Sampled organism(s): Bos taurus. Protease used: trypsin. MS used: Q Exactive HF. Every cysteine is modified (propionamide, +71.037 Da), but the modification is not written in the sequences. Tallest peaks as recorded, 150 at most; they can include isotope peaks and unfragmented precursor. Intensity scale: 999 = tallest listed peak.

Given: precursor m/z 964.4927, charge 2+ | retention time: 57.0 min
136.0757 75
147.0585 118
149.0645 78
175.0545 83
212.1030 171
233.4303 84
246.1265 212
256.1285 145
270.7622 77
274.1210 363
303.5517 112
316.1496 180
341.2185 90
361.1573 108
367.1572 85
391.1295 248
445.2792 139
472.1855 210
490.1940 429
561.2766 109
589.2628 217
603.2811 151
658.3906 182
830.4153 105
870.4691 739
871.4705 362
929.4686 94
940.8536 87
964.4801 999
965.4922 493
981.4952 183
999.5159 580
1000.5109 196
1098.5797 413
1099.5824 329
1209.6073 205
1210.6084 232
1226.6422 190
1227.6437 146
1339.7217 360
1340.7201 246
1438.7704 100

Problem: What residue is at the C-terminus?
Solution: Lysine (K)

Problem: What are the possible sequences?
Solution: VCSEVLQVEPDNVNALK
Confidence: secure, 99%

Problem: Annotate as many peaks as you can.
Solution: 870.4691 y8, 999.5159 y9, 490.1940 b4, 1098.5797 y10, 274.1210 b2, 871.4705 y8 isotope, 1339.7217 y12, 1099.5824 y10 isotope, 391.1295 internal-CSE, 1340.7201 y12 isotope, 1210.6084 y11-NH3 isotope, 589.2628 b5, 246.1265 a2, 472.1855 b4-H2O, 1209.6073 y11-NH3, 1000.5109 y9 isotope, 1226.6422 y11, 981.4952 y9-H2O, 658.3906 y6, 316.1496 internal-SEV, 1227.6437 y11 isotope, 445.2792 y4, 361.1573 b3, 830.4153 b7, 1438.7704 y13, 929.4686 b8, 341.2185 internal-VLQ